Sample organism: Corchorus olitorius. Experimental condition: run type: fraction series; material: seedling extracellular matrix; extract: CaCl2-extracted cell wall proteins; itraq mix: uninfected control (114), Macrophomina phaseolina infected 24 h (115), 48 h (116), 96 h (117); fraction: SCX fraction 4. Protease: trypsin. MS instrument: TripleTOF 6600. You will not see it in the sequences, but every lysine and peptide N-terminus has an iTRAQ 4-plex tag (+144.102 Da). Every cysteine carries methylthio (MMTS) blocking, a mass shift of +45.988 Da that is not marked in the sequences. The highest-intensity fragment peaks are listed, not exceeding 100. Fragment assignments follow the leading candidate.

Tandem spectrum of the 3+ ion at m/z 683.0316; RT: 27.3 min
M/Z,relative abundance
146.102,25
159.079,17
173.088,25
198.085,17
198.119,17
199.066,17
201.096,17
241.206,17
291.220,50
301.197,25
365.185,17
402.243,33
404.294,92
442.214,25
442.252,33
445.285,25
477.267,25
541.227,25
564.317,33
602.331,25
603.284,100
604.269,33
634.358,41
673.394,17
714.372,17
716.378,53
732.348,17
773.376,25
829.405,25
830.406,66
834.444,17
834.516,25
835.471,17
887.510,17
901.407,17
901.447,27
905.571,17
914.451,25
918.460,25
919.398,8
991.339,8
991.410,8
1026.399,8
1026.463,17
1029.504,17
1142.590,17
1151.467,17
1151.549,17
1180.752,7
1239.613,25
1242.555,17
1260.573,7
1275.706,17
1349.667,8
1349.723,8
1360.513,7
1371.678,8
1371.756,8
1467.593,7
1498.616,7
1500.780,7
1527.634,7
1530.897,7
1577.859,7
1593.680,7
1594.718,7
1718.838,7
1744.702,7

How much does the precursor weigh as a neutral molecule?
That works out to 2046.073 Da: (m/z − 1.00728) × 3.

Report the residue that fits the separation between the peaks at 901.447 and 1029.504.
Spacing 128.057 -> glutamine (Q), residue mass 128.059.

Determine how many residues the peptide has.
17 residues in total.

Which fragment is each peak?
291.220 [y1 +K], 634.358 [y4 +DDI], 603.284 [b4], 773.376 [b6 +IG], 830.406 [b7 +G], 901.447 [b8 +A], 1029.504 [b9 +Q], 1142.590 [b10 +L], 887.510 [y7-H2O]

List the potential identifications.
VDEDIGGAQLASIDDIK (0.99)

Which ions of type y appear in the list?
y1 and y4.

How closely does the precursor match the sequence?
Against the calculated m/z of 683.0314, the error is +0.3 ppm.

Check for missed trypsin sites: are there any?
There are none.